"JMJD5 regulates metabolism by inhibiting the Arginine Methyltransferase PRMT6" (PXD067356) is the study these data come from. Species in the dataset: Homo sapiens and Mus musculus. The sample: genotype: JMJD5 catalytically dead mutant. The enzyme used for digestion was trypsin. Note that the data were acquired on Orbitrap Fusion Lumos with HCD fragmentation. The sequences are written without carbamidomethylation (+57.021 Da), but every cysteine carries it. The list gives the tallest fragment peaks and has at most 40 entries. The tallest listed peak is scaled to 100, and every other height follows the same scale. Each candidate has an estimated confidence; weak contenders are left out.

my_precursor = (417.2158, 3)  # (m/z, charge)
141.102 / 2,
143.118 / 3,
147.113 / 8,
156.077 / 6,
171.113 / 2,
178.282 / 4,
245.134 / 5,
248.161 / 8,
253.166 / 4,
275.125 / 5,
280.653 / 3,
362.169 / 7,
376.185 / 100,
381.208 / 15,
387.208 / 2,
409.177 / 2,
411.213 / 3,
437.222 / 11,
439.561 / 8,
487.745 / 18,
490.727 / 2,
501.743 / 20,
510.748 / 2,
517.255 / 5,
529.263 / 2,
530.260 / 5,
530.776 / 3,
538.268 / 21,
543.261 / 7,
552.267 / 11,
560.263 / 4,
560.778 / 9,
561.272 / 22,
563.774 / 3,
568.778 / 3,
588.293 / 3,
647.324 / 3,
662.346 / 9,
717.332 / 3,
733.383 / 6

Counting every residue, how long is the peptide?
The peptide is 10 residues long.

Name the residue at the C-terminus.
K, lysine.

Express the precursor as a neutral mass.
Multiplying (m/z − 1.00728) by 3 gives a neutral mass of 1248.626 Da.

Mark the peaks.
b8 2+ 501.74
b7 2+ 437.22
b9 2+ 552.27
y5 662.35
y2 248.16
y1 147.11
b9-H2O 2+ 543.26
y6 733.38
b4 517.26
y9-NH3 2+ 560.26
b2-NH3 253.17
prec-H2O 3+ 411.21
y9 2+ 568.78
b5 588.29
b6 717.33
y8 2+ 490.73

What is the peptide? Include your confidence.
IRSCAERETK - 99%

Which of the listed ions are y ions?
y1, y2, y5, y6, y8 and y9.

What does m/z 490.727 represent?
It is y8 2+ at m/z 490.727: the last 8 residues (SCAERETK), charge 2+.

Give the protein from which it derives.
Protein FRG1 (FRG1, Q14331, Homo sapiens), residues 180 to 189; the same sequence is also encoded elsewhere (other genes: 1).

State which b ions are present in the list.
b4, b5, b6, b7, b8 and b9.